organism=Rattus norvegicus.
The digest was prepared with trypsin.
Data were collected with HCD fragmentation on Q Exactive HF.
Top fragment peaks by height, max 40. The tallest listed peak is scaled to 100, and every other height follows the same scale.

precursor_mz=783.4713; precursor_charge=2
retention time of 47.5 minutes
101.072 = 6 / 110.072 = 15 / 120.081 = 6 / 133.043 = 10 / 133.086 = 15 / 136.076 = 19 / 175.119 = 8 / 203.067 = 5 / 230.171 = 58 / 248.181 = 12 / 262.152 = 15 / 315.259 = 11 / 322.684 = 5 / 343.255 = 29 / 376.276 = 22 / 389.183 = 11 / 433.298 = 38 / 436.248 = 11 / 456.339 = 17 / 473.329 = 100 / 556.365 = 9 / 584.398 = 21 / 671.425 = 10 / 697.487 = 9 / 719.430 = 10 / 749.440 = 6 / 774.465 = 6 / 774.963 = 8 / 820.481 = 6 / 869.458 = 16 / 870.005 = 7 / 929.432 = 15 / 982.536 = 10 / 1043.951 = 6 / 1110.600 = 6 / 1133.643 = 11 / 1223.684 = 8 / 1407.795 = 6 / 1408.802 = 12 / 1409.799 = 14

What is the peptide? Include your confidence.
1. [TMT6plex]-LLQISSFN[Deamidated]GK[TMT6plex] [almost certain, 98%]

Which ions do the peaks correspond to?
101.072	Q immonium
120.081	F immonium
230.171	tag ion
315.259	a1
343.255	b1
376.276	y1
433.298	y2
456.339	b2
584.398	b3
697.487	b4
774.465	p-H2O²⁺
774.963	p-NH3²⁺
869.458	y6
982.536	y7
1110.600	y8
1133.643	b8
1223.684	y9

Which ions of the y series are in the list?
y1, y2, y6, y7, y8 and y9.

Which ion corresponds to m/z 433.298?
For m/z 433.298, the assignment is y2: the last 2 residues (GK), charge 1+.